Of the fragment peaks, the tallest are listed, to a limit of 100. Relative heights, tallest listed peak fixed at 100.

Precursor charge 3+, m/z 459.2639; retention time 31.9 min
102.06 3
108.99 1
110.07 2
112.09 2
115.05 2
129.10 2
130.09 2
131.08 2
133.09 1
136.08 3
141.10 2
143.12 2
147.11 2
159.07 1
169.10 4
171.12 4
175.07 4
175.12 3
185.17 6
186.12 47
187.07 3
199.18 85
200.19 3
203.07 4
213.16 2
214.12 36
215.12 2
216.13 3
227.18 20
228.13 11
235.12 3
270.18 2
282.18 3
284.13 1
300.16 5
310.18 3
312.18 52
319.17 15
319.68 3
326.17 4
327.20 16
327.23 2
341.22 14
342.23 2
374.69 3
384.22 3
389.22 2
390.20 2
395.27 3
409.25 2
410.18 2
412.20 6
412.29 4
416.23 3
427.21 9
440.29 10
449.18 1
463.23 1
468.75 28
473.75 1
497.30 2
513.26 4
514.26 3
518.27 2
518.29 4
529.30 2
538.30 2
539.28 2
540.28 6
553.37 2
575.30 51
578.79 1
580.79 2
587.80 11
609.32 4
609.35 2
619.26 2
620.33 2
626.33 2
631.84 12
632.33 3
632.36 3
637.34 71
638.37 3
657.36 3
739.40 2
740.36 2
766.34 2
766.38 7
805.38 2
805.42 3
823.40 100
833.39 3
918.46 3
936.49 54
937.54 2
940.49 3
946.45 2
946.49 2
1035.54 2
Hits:
* IINVIGEPIDHR (0.99)
Chemical formula: C61H102N18O18
Mass error: +5.7 ppm
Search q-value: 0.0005
Measured neutral mass: 1374.770 Da
Order not shown by the fragments: H11-R12
Matched peaks: 102.06 (E immonium), 110.07 (H immonium), 112.09 (R-NH3 immonium), 186.12 (int. NV-CO), 199.18 (a2), 214.12 (int. NV), 227.18 (b2), 228.13 (int. IN), 270.18 (int. VIG), 284.13 (int. GEP), 300.16 (int. IGE), 312.18 (y2), 319.17 (y5++), 326.17 (int. PID), 327.20 (int. INV), 341.22 (b3), 374.69 (y6-H2O++), 384.22 (int. NVIG), 412.20 (y7++), 412.29 (a4), 427.21 (y3), 440.29 (b4), 463.23 (int. PIDH), 468.75 (y8++), 518.29 (y9++), 540.28 (y4), 553.37 (b5), 575.30 (y10++), 631.84 (y11++), 637.34 (y5), 766.38 (y6), 805.38 (y7-H2O), 823.40 (y7), 918.46 (y8-H2O), 936.49 (y8), 1035.54 (y9)

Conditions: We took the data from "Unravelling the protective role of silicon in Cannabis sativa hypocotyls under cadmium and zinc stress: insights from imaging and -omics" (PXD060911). The biological material was derived from Cannabis sativa. Experimental condition: material: hypocotyl; treatment: cadmium + silicon. Cleavage enzyme: trypsin. Run on TripleTOF 6600, fragmented with CID.